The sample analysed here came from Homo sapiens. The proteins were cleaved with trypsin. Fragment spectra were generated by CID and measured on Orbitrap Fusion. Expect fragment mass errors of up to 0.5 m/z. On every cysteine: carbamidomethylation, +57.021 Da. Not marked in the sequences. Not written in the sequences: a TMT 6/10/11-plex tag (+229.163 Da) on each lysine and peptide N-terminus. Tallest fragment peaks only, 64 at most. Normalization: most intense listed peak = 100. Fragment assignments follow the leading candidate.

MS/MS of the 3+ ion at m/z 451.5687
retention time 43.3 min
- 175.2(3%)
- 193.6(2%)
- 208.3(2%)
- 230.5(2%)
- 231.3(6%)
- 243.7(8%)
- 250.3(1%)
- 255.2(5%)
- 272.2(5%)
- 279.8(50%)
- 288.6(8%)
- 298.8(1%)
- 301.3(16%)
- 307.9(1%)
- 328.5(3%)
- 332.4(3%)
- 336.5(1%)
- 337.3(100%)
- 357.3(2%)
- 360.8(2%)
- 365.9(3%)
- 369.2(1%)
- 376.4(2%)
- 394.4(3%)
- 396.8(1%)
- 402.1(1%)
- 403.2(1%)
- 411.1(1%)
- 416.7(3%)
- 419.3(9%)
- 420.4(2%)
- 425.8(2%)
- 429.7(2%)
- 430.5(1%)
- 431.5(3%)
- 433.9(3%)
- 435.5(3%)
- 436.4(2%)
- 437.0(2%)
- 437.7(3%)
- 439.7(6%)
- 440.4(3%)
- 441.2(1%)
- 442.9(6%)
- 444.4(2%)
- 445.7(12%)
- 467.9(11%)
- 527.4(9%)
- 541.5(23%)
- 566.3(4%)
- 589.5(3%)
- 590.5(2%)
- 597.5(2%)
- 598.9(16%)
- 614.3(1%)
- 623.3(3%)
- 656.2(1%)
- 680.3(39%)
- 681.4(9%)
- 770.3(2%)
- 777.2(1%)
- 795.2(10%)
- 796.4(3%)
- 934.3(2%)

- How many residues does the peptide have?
  The peptide has 10 residues.

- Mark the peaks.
  175.2 [y1] | 272.2 [y2] | 419.3 [y3] | 566.3 [y4] | 623.3 [y5] | 680.3 [y6] | 795.2 [y7] | 279.8 [b3++] | 337.3 [b4++] | 394.4 [b6++] | 467.9 [b7++] | 541.5 [b8++] | 255.2 [y2-NH3] | 445.7 [precursor-H2O+++] | 420.4 [y3 isotope] | 681.4 [y6 isotope] | 796.4 [y7 isotope]

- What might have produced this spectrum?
  RGDDGGFFPR [0.99]

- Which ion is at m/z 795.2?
  The ion observed at m/z 795.2 is y7. It represents the last 7 residues (DGGFFPR), charge 1+.